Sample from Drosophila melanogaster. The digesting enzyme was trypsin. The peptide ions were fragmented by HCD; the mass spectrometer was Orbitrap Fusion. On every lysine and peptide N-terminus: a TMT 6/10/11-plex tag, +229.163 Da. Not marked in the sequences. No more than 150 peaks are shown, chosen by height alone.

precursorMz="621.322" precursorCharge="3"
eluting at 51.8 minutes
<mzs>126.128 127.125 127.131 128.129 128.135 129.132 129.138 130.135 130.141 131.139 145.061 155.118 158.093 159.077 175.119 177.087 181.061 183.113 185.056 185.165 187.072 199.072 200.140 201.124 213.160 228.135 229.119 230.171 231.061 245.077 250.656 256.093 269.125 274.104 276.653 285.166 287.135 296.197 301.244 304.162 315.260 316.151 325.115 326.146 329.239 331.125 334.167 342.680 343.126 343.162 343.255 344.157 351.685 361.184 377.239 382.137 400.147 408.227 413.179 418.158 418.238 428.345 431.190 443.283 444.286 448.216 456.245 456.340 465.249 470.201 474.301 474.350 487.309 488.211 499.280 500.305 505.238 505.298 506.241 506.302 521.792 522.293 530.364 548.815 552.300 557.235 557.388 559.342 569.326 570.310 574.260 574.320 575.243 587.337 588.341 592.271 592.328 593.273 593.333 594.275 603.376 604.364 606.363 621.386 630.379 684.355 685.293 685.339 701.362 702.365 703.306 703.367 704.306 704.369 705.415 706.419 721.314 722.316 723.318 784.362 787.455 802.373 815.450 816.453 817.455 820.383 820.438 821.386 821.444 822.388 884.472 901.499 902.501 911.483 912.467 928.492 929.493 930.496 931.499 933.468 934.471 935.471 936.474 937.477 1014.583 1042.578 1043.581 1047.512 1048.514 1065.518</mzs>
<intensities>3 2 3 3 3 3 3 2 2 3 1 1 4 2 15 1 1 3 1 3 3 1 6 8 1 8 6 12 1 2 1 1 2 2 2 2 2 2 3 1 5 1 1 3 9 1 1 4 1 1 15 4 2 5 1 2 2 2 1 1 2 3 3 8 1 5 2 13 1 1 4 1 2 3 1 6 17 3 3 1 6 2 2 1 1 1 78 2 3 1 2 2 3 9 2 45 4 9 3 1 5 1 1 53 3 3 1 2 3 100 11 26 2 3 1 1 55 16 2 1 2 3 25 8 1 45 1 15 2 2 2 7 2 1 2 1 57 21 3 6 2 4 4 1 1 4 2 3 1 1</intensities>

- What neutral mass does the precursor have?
  1860.944 Da = 3 × (m/z − 1.00728).

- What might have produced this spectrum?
  #1 VNGSDLNIVESGSGER [0.99]

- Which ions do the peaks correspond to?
  * 126.128 = reporter ion
* 127.125 = reporter ion
* 127.131 = reporter ion
* 128.129 = reporter ion
* 128.135 = reporter ion
* 129.132 = reporter ion
* 129.138 = reporter ion
* 130.135 = reporter ion
* 130.141 = reporter ion
* 131.139 = reporter ion
* 145.061 = internal GS
* 158.093 = y1-NH3
* 159.077 = internal GE-CO
* 175.119 = y1
* 185.165 = internal IV-CO
* 187.072 = internal GE
* 200.140 = internal LN-CO
* 201.124 = internal DL-CO
* 213.160 = internal IV
* 228.135 = internal LN
* 229.119 = internal DL
* 230.171 = whole tag
* 256.093 = internal ESG-H2O
* 274.104 = internal ESG
* 287.135 = y2-NH3
* 301.244 = a1
* 304.162 = y2
* 316.151 = internal SDL
* 329.239 = b1
* 331.125 = internal GSGE
* 343.162 = internal DLN
* 344.157 = y3-NH3
* 361.184 = y3
* 431.190 = y4-NH3
* 443.283 = b2
* 444.286 = b2 iso1
* 448.216 = y4
* 456.245 = internal DLNI
* 488.211 = y5-NH3
* 500.305 = b3
* 505.238 = y5
* 506.241 = y5 iso1
* 559.342 = a4
* 569.326 = b4-H2O
* 570.310 = b4-NH3
* 574.260 = y6-H2O
* 575.243 = y6-NH3
* 587.337 = b4
* 588.341 = b4 iso1
* 592.271 = y6
* 593.273 = y6 iso1
* 594.275 = y6 iso2
* 684.355 = b5-H2O
* 685.339 = b5-NH3
* 702.365 = b5
* 703.306 = y7-H2O
* 703.367 = b5 iso1
* 704.306 = y7-H2O iso1
* 704.369 = b5 iso2
* 721.314 = y7
* 722.316 = y7 iso1
* 723.318 = y7 iso2
* 787.455 = a6
* 802.373 = y8-H2O
* 815.450 = b6
* 816.453 = b6 iso1
* 817.455 = b6 iso2
* 820.383 = y8
* 821.386 = y8 iso1
* 822.388 = y8 iso2
* 901.499 = a7
* 902.501 = a7 iso1
* 911.483 = b7-H2O
* 912.467 = b7-NH3
* 929.493 = b7
* 930.496 = b7 iso1
* 931.499 = b7 iso2
* 933.468 = y9
* 934.471 = y9 iso1
* 1014.583 = a8
* 1042.578 = b8
* 1043.581 = b8 iso1
* 1047.512 = y10
* 1048.514 = y10 iso1

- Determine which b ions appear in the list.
  b1, b2, b3, b4, b5, b6, b7 and b8.

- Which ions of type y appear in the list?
  y1, y2, y3, y4, y5, y6, y7, y8, y9 and y10.

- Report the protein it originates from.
  SD22712p (CG5377, Q8MRU8), residues 28 to 43 (other genes whose proteins hold it: 1).